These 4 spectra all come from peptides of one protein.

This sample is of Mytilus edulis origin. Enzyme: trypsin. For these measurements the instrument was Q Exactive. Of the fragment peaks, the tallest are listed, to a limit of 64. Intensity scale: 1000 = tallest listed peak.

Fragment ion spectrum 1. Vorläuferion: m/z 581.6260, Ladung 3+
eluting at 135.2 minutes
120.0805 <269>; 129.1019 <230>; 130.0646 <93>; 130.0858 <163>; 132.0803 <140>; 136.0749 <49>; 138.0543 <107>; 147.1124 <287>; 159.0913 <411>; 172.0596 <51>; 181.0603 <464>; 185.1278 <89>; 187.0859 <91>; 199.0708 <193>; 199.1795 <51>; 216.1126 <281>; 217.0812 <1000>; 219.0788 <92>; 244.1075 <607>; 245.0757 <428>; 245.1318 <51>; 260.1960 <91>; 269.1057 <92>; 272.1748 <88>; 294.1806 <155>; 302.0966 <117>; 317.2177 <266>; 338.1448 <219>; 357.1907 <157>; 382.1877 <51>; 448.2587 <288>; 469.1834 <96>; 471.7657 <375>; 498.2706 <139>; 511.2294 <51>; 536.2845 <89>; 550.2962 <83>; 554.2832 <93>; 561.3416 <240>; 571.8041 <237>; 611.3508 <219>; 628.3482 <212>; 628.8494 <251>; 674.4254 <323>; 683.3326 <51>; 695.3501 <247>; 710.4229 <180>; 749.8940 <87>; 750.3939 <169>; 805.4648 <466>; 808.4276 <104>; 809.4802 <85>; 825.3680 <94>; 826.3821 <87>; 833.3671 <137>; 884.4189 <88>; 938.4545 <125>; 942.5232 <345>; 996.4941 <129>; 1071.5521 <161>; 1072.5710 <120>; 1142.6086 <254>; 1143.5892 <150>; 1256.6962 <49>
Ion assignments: 129.1019 y1-H2O, 130.0858 y1-NH3, 147.1124 y1, 159.0913 imm W, 185.1278 int. LA, 216.1126 int. GW-CO, 217.0812 a2, 244.1075 int. GW, 245.0757 b2, 245.1318 int. ML, 260.1960 y2, 269.1057 int. HM, 302.0966 b3, 317.2177 y3, 338.1448 int. AEH, 357.1907 int. GWL, 382.1877 int. HML, 448.2587 y4, 469.1834 int. AEHM, 471.7657 y8++, 511.2294 int. EHML, 536.2845 y9++, 561.3416 y5, 571.8041 y10++, 628.3482 y11++, 628.8494 y11++ M+1, 674.4254 y6, 749.8940 y13++, 805.4648 y7, 942.5232 y8, 1142.6086 y10
Best candidate: DEGWLAEHMLIMGLK
Reliability: very strong

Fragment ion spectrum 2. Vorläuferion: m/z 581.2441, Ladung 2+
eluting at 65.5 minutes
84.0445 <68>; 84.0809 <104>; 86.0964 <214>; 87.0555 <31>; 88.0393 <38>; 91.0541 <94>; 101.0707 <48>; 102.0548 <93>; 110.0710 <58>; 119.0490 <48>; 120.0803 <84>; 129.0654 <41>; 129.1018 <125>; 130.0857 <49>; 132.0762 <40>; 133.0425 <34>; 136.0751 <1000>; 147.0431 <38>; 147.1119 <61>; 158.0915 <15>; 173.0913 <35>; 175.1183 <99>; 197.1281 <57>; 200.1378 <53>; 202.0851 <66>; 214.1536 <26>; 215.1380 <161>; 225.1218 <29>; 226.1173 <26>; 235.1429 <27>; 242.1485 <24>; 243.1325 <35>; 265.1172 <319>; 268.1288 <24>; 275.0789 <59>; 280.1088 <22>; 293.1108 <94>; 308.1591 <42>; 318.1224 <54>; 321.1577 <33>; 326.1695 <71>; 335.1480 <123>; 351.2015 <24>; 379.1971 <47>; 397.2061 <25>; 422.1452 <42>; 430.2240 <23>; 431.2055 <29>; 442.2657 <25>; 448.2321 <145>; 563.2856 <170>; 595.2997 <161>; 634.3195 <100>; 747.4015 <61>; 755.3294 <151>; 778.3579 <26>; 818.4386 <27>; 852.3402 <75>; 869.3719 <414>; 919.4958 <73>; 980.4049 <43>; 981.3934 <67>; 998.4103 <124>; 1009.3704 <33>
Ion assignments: 84.0445 imm E-H2O, 86.0964 imm L/I, 87.0555 imm N, 102.0548 imm E, 120.0803 imm F, 133.0425 imm C(cam), 136.0751 imm Y, 158.0915 y1-NH3, 175.1183 y1, 265.1172 a2, 275.0789 int. NC(cam), 293.1108 b2, 318.1224 y2-NH3, 335.1480 y2, 422.1452 int. NC(cam)F, 430.2240 y3-H2O, 431.2055 y3-NH3, 448.2321 y3, 595.2997 y4, 755.3294 y5, 852.3402 y6-NH3, 869.3719 y6, 980.4049 y7-H2O, 981.3934 y7-NH3, 998.4103 y7
Best candidate: YENC(cam)FLC(cam)R
Reliability: very strong
Probable second peptide in the scan: EITALAPSTMK, charge 2, m/z 581.31; its peaks: 147.1119 y1, 243.1325 b2, 379.1971 y3, 563.2856 y5, 634.3195 y6, 747.4015 y7, 818.4386 y8

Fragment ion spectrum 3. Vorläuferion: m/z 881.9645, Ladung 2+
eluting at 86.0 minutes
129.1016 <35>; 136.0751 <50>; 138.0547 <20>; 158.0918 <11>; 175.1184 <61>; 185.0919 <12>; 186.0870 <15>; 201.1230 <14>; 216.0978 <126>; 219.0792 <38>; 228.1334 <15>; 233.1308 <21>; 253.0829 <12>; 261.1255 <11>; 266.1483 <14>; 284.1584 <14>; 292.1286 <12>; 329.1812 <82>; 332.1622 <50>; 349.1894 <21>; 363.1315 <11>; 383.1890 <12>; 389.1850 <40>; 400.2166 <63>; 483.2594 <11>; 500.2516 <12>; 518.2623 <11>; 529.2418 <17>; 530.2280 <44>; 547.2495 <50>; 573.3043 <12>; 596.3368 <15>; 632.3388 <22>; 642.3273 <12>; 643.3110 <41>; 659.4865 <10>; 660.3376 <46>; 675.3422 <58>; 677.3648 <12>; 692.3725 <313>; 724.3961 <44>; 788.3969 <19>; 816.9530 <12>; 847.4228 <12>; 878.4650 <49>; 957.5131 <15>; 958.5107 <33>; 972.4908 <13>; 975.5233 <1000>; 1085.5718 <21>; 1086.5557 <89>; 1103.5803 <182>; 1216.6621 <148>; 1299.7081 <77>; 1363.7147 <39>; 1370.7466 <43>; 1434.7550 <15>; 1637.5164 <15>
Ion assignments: 136.0751 imm Y, 158.0918 y1-NH3, 175.1184 y1, 185.0919 int. PS, 201.1230 int. TV, 216.0978 b2, 219.0792 int. AM(ox), 228.1334 int. NL, 233.1308 int. M(ox)L-CO, 261.1255 int. M(ox)L, 266.1483 int. PSV-H2O, 284.1584 int. PSV, 329.1812 b3, 332.1622 int. LAM(ox), 383.1890 b4-NH3, 389.1850 int. M(ox)LQ, 400.2166 b4, 518.2623 int. PGYTV, 529.2418 b5-H2O, 530.2280 b5-NH3, 547.2495 b5, 596.3368 b6-CH4SO, 632.3388 a6, 642.3273 b6-H2O, 643.3110 b6-NH3, 660.3376 b6, 675.3422 y6-NH3, 692.3725 y6, 724.3961 b7-CH4SO, 788.3969 b7, 878.4650 y8, 957.5131 y9-H2O, 972.4908 b9, 975.5233 y9, 1085.5718 y10-H2O, 1086.5557 y10-NH3, 1103.5803 y10, 1216.6621 y11, 1299.7081 y12-CH4SO, 1363.7147 y12, 1370.7466 y13-CH4SO, 1434.7550 y13
Best candidate: TNLAM(ox)LQPSVPGYTVR
Reliability: very strong

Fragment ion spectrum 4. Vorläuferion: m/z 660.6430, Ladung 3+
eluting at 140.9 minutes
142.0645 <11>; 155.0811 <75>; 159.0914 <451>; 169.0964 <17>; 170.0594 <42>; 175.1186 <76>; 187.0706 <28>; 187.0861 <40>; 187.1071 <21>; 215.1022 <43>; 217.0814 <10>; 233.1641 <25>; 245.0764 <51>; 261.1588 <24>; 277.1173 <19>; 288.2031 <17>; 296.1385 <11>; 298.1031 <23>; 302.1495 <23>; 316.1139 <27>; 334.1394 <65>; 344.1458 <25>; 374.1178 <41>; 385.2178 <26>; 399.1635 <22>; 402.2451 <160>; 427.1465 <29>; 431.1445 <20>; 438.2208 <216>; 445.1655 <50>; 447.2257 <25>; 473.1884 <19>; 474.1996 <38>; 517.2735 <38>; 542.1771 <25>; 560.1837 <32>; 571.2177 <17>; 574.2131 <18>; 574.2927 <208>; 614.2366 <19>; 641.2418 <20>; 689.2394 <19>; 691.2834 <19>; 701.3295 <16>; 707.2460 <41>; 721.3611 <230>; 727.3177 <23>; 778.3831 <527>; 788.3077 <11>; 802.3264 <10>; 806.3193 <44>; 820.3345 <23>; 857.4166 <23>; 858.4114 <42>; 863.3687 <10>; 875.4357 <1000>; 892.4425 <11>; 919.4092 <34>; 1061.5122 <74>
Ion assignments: 155.0811 int. PG, 159.0914 imm W, 175.1186 y1, 187.0706 int. EG, 187.1071 a2, 215.1022 b2, 217.0814 int. DE-CO, 233.1641 int. FL-CO, 245.0764 int. DE, 261.1588 int. FL, 277.1173 int. EF, 288.2031 y2, 298.1031 int. EEG-H2O, 302.1495 int. PGF, 316.1139 int. EEG, 334.1394 int. GEF, 344.1458 b3, 374.1178 int. DEE, 385.2178 y3-NH3, 402.2451 y3, 438.2208 y8++, 447.2257 int. GEFL, 473.1884 b4, 474.1996 int. PGFGD, 517.2735 y4, 574.2927 y5, 641.2418 b6-H2O, 721.3611 y6, 778.3831 y7, 788.3077 b7-H2O, 806.3193 b7, 857.4166 y8-H2O, 858.4114 y8-NH3, 875.4357 y8, 919.4092 b8, 1061.5122 y9
Best candidate: VDEEGEFLWPGFGDNIR
Reliability: very strong

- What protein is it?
  phosphoenolpyruvate carboxykinase (GTP) (MEDL_62370, A0A8S3UYT5).

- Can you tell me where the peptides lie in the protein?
  YENCFLCR (93-100), DEGWLAEHMLIMGLK (279-293), TNLAMLQPSVPGYTVR (314-329), VDEEGEFLWPGFGDNIR (541-557).

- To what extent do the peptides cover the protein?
  Sequence coverage: 56/646 residues, 9%.